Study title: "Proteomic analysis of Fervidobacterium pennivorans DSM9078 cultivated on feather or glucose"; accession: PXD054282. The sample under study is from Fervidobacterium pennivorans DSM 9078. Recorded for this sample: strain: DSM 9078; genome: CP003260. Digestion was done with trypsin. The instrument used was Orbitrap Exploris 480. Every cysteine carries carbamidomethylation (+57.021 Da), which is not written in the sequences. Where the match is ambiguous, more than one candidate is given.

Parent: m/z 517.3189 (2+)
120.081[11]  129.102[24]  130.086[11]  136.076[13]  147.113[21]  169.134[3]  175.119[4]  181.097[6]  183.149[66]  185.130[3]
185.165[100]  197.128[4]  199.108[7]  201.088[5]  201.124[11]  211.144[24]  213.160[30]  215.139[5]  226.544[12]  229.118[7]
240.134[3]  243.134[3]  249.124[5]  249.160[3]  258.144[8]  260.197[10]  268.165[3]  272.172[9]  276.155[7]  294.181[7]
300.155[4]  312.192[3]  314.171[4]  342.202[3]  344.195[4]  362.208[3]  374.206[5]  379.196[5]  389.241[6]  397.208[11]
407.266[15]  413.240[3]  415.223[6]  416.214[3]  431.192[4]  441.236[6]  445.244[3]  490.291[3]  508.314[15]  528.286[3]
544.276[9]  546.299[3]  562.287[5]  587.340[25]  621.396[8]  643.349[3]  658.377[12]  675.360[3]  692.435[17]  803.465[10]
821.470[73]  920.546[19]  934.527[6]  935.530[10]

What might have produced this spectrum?
IVEALTFLK
P(correct): 99%

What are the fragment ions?
147.113 [y1]; 260.197 [y2]; 407.266 [y3]; 508.314 [y4]; 621.396 [y5]; 692.435 [y6]; 821.470 [y7]; 920.546 [y8]; 213.160 [b2]; 342.202 [b3]; 413.240 [b4]; 129.102 [y1-H2O]; 130.086 [y1-NH3]; 803.465 [y7-H2O]; 185.165 [a2]; 185.130 [internal-AL]; 197.128 [internal-LT-H2O]; 201.088 [internal-EA]; 201.124 [internal-VE-CO]; 215.139 [internal-LT]; 229.118 [internal-VE]; 249.124 [internal-TF]; 300.155 [internal-VEA]; 314.171 [internal-EAL]; 344.195 [internal-LTF-H2O]; 362.208 [internal-LTF]; 120.081 [Imm-F]

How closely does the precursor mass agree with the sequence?
We calculate m/z 517.3182, so the error is +1.3 ppm.

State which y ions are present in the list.
y1, y2, y3, y4, y5, y6, y7 and y8.

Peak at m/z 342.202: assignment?
m/z 342.202 is assigned as b3, that is, the first 3 residues (IVE), charge 1+.